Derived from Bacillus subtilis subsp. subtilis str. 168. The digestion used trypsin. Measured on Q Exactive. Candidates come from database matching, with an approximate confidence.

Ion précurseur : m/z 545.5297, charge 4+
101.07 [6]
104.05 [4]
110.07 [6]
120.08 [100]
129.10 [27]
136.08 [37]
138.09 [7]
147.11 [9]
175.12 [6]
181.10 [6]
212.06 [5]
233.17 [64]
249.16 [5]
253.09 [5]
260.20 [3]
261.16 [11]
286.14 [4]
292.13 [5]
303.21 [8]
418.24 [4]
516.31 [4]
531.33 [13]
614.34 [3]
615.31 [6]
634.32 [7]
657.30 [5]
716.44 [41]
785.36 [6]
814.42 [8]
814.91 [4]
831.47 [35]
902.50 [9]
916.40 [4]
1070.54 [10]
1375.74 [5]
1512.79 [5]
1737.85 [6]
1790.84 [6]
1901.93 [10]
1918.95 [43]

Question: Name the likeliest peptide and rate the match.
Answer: FIYQDHIQMTAN[+0.9840]GKIDRK
Match confidence: secure

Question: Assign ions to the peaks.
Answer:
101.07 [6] [imm(Q)]
104.05 [4] [imm(M)]
110.07 [6] [imm(H)]
120.08 [100] [imm(F)]
129.10 [27] [y1-H2O]
136.08 [37] [imm(Y)]
138.09 [7] [none]
147.11 [9] [y1]
175.12 [6] [none]
181.10 [6] [none]
212.06 [5] [none]
233.17 [64] [a2]
249.16 [5] [none]
253.09 [5] [internal DH]
260.20 [3] [none]
261.16 [11] [b2]
286.14 [4] [none]
292.13 [5] [internal YQ]
303.21 [8] [y2]
418.24 [4] [y3]
516.31 [4] [none]
531.33 [13] [y4]
614.34 [3] [none]
615.31 [6] [none]
634.32 [7] [none]
657.30 [5] [none]
716.44 [41] [y6]
785.36 [6] [none]
814.42 [8] [y14++]
814.91 [4] [none]
831.47 [35] [y7]
902.50 [9] [y8]
916.40 [4] [none]
1070.54 [10] [none]
1375.74 [5] [y12]
1512.79 [5] [y13]
1737.85 [6] [none]
1790.84 [6] [none]
1901.93 [10] [y16-NH3]
1918.95 [43] [y16]

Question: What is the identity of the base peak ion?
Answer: m/z 120.08 is assigned as imm(F), that is, the immonium ion of phenylalanine.

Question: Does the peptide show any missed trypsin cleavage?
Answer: Cleavage did not occur after K14 and R17; the total is 2.

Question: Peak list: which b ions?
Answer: b2.